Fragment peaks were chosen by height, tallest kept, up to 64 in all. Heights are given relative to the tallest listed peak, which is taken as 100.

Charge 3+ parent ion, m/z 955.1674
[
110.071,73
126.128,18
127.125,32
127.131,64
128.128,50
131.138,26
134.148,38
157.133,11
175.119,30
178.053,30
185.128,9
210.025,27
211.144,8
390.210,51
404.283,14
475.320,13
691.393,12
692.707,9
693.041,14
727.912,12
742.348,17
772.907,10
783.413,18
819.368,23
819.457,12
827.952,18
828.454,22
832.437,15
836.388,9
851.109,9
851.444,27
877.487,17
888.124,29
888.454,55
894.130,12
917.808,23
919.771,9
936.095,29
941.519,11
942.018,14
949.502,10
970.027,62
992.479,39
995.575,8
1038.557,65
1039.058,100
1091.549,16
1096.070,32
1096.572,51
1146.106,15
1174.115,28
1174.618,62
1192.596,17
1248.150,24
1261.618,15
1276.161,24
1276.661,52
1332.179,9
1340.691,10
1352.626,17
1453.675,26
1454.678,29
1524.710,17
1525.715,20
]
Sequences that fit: {"LAQGFGVDHGQVAEQSAGVLQLRQQAR": "fairly high, 90%"}
Modifications: none
Precursor mass error: -1.6 ppm
Backbone bonds with an ion: 11 of 26
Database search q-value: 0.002
Source protein: Malonyl-CoA decarboxylase, mitochondrial (Mlycd, Q99J39)
Protein's organism: Mus musculus
Neutral mass: 2862.480 Da
Residues whose order the peaks leave open: L1-A2, G4-F5, G6-V7, A13-E14, Q15-A26
Fragment annotation:
mz,ion
1039.058,y(19)++ isotope
110.071,imm. H
1038.557,y(19)++
970.027,y(18)++
1174.618,y(22)++ isotope
1276.661,y(24)++ isotope
1096.572,y(20)++ isotope
1096.070,y(20)++
175.119,y(1)+
1174.115,y(22)++
851.444,y(24)+++ isotope
1276.161,y(24)++
828.454,y(15)++ isotope
827.952,y(15)++
877.487,y(16)++
942.018,y(17)++ isotope
727.912,y(13)++
157.133,a(2)+
941.519,y(17)++
949.502,p-NH3+++
185.128,b(2)+
851.109,y(24)+++
995.575,y(8)-NH3+

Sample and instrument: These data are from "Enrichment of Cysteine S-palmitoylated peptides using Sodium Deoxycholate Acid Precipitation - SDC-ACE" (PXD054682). The study covers Acyrthosiphon pisum and Mus musculus. Sample conditions: material: tissue membrane protein fraction (pooled TMT mix of six tissues); tmt channels: kidney, heart, brain, liver, brown adipose tissue, white adipose tissue (2 replicates each), tissue mixture; extract: SDC-ACE enriched de-palmitoylated peptides; method: TMTpro labelling, high pH RP fractionation, Orbitrap Exploris 480, HCD; fraction: high pH fraction 02. The sample was digested using trypsin. The fragmentation method was HCD.